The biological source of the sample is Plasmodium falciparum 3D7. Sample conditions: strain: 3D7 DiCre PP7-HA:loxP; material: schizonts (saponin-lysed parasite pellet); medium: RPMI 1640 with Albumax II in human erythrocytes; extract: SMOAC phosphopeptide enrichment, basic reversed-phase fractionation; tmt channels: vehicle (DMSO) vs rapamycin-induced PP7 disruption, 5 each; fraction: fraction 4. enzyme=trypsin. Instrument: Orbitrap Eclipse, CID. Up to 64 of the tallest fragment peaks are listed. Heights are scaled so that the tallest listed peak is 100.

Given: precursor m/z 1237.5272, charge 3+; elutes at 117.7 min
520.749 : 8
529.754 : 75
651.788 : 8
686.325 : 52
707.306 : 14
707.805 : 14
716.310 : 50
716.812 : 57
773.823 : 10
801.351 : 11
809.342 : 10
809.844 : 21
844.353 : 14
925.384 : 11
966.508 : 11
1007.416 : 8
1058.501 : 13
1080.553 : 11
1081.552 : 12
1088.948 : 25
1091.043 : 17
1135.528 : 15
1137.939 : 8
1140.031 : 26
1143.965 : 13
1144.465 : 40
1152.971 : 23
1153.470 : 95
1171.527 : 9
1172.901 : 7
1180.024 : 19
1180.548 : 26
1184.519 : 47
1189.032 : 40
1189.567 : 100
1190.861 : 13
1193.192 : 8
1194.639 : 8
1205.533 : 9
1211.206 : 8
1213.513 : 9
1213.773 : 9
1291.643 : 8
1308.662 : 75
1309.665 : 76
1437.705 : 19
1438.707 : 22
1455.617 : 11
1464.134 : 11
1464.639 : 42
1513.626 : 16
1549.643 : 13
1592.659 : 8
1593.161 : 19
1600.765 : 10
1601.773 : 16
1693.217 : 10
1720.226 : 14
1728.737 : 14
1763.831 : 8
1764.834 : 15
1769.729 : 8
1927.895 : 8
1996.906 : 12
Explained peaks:
686.325,y5
801.351,y6 +D
1058.501,y8 +TR
529.754,y8 2+
651.788,y10 2+ +ED
716.310,y11 2+ +E
773.823,y12 2+ +D
809.342,y13 2+ +A
966.508,b7
1080.553,b8 +N
1308.662,b10 +ID
1437.705,b11 +E
1600.765,b12 +Y
1763.831,b13 +Y
1455.617,b22 2+
520.749,y8-H2O 2+
707.306,y11-H2O 2+
925.384,y15-H3PO4 2+
1152.971,y18-H3PO4 2+
1291.643,b10-NH3
1464.134,b23-H3PO4 2+
707.805,y11-H2O 2+ M+1
716.812,y11 2+ M+1
1081.552,b8 M+1
1309.665,b10 M+1
1438.707,b11 M+1
1601.773,b12 M+1
1764.834,b13 M+1
Candidate: [TMT6plex]-SLSSTFNNIDEYYYS[Phospho]ADEEDTRDNSFYR (high)
Mass error: +0.7 ppm
Share of listed intensity explained: 47%
Measured neutral mass: 3709.560 Da
Residues whose order the peaks leave open: S1-N7, I9-D10, Y14-S15, E19-D20, T21-R22, N24-R28